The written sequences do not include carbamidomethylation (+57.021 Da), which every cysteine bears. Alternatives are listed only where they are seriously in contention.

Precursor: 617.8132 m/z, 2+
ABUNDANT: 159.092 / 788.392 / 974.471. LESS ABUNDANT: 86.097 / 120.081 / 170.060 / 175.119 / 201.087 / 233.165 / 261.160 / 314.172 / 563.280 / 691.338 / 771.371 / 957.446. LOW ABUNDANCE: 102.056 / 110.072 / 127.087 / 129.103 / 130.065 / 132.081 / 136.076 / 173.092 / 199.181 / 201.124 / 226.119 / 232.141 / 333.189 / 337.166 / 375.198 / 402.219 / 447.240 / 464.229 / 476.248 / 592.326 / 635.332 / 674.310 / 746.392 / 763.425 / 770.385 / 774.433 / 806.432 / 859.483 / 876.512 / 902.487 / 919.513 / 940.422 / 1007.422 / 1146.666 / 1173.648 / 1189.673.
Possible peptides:
#1 FIWPQSTAER (0.99)
Calculated monoisotopic mass: 1233.6142 Da
Matched intensity: 82%
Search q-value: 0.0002
Protein match: SEC-C domain-containing protein (HWQ14_16325, A0A7H8UI14)
Protein's organism: Enterobacter cloacae
Neutral mass: 1233.612 Da
Order taken from the database: F1-I2, A8-E9
Identified fragments: 175.12 [y1]; 375.20 [y3]; 476.25 [y4]; 563.28 [y5]; 691.34 [y6]; 788.39 [y7]; 974.47 [y8]; 261.16 [b2]; 447.24 [b3]; 674.31 [y6-NH3]; 337.17 [y6-H2O^2+]; 770.39 [y7-H2O]; 771.37 [y7-NH3]; 957.45 [y8-NH3]; 233.17 [a2]; 173.09 [int TA]; 201.09 [int AE]; 226.12 [int PQ]; 86.10 [L/I immonium]; 102.06 [E immonium]; 120.08 [F immonium]; 159.09 [W immonium]

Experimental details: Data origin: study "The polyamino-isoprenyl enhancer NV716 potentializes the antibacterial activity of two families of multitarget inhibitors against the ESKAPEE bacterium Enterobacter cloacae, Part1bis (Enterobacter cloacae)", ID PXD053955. The sample under study is from Enterobacter cloacae. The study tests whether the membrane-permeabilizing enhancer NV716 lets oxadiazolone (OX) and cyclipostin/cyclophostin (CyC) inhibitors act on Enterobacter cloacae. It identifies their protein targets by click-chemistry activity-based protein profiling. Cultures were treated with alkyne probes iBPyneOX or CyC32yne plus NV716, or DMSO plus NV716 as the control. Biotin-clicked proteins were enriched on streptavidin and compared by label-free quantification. The peptides come from proteins digested with trypsin. Mass spectrometer: Q Exactive Plus. Fragments with a clear isotope pattern were recalculated as singly charged ions.